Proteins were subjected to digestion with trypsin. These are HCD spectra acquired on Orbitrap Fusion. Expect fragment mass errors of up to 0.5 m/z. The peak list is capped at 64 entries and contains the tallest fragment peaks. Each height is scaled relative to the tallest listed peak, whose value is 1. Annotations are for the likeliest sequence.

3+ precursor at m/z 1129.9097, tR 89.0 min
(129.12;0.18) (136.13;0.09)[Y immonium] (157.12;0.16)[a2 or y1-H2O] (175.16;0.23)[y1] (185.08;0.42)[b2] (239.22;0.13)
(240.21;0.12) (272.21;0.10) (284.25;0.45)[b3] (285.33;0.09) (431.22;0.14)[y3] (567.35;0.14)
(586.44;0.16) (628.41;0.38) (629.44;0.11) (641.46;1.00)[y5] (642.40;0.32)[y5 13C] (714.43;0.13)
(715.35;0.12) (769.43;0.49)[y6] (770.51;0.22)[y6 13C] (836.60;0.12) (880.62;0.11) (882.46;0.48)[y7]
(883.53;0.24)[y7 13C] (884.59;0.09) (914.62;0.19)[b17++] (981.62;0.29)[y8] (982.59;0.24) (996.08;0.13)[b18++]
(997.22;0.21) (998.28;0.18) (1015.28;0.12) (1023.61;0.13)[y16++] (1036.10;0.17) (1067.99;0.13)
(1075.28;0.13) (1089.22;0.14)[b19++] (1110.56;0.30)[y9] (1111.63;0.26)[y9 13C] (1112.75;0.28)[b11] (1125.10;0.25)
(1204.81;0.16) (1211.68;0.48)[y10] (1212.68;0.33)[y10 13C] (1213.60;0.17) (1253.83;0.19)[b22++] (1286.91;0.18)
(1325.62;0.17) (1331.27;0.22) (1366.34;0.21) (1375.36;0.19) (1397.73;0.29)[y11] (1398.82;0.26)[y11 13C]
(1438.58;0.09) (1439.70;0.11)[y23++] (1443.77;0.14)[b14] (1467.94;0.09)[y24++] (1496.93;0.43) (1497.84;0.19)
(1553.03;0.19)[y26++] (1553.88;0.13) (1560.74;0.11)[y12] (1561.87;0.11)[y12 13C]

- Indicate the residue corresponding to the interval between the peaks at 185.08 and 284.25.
  A difference of 99.17 is observed; it matches valine (V), residue mass 99.07.

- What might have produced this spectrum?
  ALVLGGFAHMDTETKQQYWTEVLQPLQQR
Posterior probability: 99%
Other possibilities: none close